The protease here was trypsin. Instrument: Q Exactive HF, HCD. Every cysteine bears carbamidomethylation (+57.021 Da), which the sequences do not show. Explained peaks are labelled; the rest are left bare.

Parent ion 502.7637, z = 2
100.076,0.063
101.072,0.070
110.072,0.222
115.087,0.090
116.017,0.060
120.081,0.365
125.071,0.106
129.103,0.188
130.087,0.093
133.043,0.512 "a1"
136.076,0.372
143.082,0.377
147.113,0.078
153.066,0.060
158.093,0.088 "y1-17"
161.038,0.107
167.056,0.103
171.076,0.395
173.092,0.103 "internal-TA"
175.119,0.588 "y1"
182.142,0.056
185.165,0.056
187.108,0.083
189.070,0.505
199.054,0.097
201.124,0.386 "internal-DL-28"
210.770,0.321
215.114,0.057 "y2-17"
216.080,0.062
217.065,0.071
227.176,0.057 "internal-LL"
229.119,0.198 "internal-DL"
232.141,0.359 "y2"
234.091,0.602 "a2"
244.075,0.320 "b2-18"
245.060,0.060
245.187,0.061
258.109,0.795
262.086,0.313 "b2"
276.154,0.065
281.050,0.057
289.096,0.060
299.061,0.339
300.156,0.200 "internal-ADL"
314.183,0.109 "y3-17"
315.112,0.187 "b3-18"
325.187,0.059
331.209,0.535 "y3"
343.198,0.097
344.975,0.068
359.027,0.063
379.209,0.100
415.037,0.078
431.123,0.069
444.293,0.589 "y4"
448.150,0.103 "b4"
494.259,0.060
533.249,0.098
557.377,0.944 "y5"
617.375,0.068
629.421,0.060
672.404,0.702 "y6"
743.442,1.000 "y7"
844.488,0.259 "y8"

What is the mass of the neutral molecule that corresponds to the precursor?
In daltons, 1003.513, from (m/z − 1.00728) × 2.

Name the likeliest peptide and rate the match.
#1 CTADLLVGR	99%

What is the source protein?
Laminin subunit alpha-5 (LAMA5, O15230), residues 3115 to 3123.